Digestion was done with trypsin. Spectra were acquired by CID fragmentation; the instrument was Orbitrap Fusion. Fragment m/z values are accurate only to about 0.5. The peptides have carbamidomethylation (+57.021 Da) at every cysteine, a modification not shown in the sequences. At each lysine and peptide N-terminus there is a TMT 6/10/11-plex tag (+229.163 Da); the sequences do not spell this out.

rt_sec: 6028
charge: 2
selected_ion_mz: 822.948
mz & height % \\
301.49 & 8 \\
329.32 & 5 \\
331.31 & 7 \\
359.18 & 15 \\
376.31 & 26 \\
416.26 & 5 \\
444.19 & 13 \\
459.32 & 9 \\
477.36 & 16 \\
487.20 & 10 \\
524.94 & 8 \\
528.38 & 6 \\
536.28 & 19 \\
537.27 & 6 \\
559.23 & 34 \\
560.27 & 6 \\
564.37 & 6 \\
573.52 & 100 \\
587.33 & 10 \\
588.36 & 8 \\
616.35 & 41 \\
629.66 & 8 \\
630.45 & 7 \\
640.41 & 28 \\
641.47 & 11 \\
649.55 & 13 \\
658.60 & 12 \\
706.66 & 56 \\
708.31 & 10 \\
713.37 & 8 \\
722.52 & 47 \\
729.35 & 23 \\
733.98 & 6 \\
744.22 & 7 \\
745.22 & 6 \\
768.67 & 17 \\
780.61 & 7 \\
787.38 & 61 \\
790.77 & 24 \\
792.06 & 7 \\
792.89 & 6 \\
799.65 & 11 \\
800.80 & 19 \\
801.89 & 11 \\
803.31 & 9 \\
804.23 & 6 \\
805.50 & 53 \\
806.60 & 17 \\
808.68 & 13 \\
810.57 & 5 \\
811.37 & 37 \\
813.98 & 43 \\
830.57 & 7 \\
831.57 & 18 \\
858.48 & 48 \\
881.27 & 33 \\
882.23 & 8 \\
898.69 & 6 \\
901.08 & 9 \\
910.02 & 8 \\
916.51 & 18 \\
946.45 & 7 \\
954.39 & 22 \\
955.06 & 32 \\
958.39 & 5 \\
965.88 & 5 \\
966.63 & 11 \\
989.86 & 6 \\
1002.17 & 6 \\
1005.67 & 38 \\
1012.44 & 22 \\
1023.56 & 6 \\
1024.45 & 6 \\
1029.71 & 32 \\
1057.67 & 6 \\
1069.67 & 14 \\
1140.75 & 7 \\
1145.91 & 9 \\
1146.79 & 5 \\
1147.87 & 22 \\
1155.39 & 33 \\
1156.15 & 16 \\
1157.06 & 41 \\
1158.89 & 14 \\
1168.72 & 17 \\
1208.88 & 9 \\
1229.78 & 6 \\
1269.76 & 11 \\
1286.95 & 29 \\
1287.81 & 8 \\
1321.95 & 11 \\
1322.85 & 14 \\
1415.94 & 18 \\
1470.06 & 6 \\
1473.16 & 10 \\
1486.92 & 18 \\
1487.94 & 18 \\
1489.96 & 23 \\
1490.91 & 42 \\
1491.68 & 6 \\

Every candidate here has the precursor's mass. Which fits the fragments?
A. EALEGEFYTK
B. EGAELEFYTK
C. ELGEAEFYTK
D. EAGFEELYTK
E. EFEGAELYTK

Result: B, EGAELEFYTK.

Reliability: firm, 99%
Peak identities:
- 376.31: y1
- 477.36: y2
- 640.41: y3
- 787.38: y4
- 916.51: y5
- 1029.71: y6
- 1158.89: y7
- 1229.78: y8
- 1286.95: y9
- 359.18: b1
- 416.26: b2
- 487.20: b3
- 616.35: b4
- 729.35: b5
- 858.48: b6
- 1005.67: b7
- 1168.72: b8
- 898.69: y5-H2O
- 331.31: a1
- 830.57: a6
- 459.32: a3 or y2-H2O
- 1269.76: b9 or y9-NH3
- 813.98: parent-H2O^2+
- 641.47: y3 13C
- 1287.81: y9 13C